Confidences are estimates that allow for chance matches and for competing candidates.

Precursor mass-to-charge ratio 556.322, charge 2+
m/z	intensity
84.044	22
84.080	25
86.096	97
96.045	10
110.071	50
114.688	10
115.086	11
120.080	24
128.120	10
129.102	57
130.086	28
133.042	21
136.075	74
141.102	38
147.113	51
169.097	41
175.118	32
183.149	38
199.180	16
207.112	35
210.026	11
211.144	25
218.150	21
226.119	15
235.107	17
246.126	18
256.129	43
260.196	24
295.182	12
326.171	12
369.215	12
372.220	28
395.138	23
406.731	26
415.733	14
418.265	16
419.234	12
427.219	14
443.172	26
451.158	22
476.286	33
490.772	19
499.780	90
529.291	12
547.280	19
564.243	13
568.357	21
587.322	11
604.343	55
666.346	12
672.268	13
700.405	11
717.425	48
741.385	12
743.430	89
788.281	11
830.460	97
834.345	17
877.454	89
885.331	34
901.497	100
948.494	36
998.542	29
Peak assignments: 147.11 is y1 +K, 218.15 is y2 +A, 418.27 is y4 +TV, 743.43 is y7 +PEV, 372.22 is y7(2+), 830.46 is y8 +S, 415.73 is y8(2+), 901.50 is y9 +A, 998.54 is y10 +P, 499.78 is y10(2+), 211.14 is b2 +LP, 369.22 is b4 +AS, 129.10 is y1-H2O, 130.09 is y1-NH3, 406.73 is y8-H2O(2+), 490.77 is y10-H2O(2+), 183.15 is a2, 141.10 is internal PA-CO, 169.10 is internal PA, 256.13 is internal PAS, 326.17 is internal PEV, 427.22 is internal PEVT, 84.04 is imm. E-H2O, 84.08 is imm. K-NH3, 86.10 is imm. L/I
Peptide call: LPASPEVTVAK
Certainty: 99%
Modifications: none | Share of listed intensity explained: 53% | Cleavages seen: 7 of 10 | Source protein: NPL4 family protein (TGME49_271440, A0A125YWP5) | Protein's organism: Toxoplasma gondii | Order taken from the database: P5-V7, T8-V9

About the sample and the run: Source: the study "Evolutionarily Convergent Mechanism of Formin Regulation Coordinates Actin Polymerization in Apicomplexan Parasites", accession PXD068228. Material from Toxoplasma gondii ME49 was analysed. Enzyme used for proteolysis: trypsin. The data come from Orbitrap Eclipse.